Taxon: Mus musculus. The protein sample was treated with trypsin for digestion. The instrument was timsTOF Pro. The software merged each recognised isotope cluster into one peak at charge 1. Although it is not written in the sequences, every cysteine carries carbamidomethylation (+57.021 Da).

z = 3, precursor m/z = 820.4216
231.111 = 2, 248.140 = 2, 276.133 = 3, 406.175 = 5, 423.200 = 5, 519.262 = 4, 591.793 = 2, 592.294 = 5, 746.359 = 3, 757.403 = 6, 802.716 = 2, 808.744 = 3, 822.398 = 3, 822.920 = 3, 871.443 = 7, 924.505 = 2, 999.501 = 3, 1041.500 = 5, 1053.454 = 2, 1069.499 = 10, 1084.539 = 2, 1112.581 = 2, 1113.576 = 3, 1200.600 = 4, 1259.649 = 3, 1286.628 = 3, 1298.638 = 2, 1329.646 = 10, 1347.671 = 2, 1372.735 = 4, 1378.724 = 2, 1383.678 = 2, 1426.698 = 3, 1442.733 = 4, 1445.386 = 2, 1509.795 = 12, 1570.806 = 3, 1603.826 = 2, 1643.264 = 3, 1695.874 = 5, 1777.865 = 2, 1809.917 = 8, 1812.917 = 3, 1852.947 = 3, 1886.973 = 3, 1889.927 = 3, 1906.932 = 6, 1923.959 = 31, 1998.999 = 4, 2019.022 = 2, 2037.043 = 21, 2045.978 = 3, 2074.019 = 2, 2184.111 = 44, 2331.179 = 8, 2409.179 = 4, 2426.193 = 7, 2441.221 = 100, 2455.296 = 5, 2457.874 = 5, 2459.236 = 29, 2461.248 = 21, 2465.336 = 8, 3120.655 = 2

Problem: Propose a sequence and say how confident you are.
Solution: QFFLNNWHIFLQNCLSHLK (near certain, 99%)

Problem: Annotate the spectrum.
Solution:
* 757.403 = y6
* 871.443 = y7
* 999.501 = y8
* 1112.581 = y9
* 1259.649 = y10
* 1372.735 = y11
* 1509.795 = y12
* 1695.874 = y13
* 1809.917 = y14
* 1923.959 = y15
* 2037.043 = y16
* 2184.111 = y17
* 2331.179 = y18
* 276.133 = b2
* 423.200 = b3
* 1200.600 = b9
* 1347.671 = b10
* 1906.932 = y15-NH3
* 2019.022 = y16-H2O
* 406.175 = b3-NH3
* 519.262 = b4-NH3
* 746.359 = b6-H2O
* 1069.499 = b8-H2O
* 591.793 = b9-H2O^2+
* 1329.646 = b10-H2O
* 1442.733 = b11-H2O
* 2045.978 = b16-NH3
* 248.140 = a2
* 2459.236 = parent
* 1113.576 = y9 isotope

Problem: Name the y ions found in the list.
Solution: y6, y7, y8, y9, y10, y11, y12, y13, y14, y15, y16, y17 and y18.

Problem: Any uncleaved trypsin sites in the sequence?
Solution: There are none.